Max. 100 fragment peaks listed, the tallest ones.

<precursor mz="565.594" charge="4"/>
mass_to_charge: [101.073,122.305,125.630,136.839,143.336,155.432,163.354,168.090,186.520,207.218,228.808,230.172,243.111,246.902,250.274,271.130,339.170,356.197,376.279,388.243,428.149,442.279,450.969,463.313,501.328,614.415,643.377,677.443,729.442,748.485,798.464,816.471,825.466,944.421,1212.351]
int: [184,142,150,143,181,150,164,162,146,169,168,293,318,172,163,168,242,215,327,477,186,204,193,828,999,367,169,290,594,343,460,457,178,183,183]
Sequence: [+229.1629]-SALLDSIQNLQVALTSK[+229.1629] (confidence 99%)
Modified residues: a TMT 6/10/11-plex tag on the N-terminus and a TMT 6/10/11-plex tag on K17
Elemental formula: C94[13C]8H177N23[15N]2O31
Monoisotopic mass: 2258.3251 Da
Backbone bonds with an ion: 9 of 16
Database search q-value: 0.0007
Source protein: Collagen alpha-3(VI) chain (Col6a3, E9PWQ3)
Location: 2464-2480
Measured neutral mass: 2258.347 Da
Residues whose order the peaks leave open: S1-A2, I7-V12, L14-T15
Assigned peaks: 376.279 = y1+; 463.313 = y2+; 677.443 = y4+; 748.485 = y5+; 388.243 = b2+; 501.328 = b3+; 614.415 = b4+; 729.442 = b5+; 816.471 = b6+; 798.464 = b6-H2O+; 243.111 = internal-QN; 356.197 = internal-IQN; 101.073 = Imm-Q; 230.172 = intact tag

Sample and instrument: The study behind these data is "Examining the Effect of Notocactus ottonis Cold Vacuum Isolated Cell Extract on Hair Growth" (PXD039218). Recorded for this sample: organism: Mus musculus; material: skin; treatment: vehicle (propylene glycol, ethanol, water); time: 1 week; fraction: 4. Digestion was done with trypsin. These are HCD spectra acquired on Q Exactive.